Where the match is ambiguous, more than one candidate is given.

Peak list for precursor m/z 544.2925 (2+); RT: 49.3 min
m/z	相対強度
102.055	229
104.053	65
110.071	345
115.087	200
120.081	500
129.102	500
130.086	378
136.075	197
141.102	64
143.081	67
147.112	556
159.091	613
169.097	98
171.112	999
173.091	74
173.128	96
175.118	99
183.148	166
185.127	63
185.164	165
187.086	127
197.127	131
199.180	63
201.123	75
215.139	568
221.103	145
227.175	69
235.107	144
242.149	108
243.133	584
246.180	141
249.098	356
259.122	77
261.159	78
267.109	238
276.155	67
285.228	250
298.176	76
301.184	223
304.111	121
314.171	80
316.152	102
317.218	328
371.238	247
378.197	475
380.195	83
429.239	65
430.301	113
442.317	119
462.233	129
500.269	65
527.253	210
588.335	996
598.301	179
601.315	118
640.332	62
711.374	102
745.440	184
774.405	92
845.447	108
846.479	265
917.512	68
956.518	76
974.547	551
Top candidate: IEAWPISGSK
Estimated confidence: confident, 99%
PTMs: none; Share of listed intensity explained: 38%; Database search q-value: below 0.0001; Residues whose order the peaks leave open: I1-E2, P5-I6, S7-S9
Peak annotations:
mz,ion
102.055,imm. E
129.102,y1-H2O
130.086,y1-NH3
147.112,y1
159.091,imm. W
215.139,a2
243.133,b2
298.176,internal PIS
314.171,b3
378.197,y4
588.335,y6
774.405,y7
845.447,y8

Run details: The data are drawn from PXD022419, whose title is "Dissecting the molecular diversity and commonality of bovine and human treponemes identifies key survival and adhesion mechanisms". Conditions of this sample: material: cell pellet. Proteins were subjected to digestion with trypsin. The spectra were recorded on Q Exactive.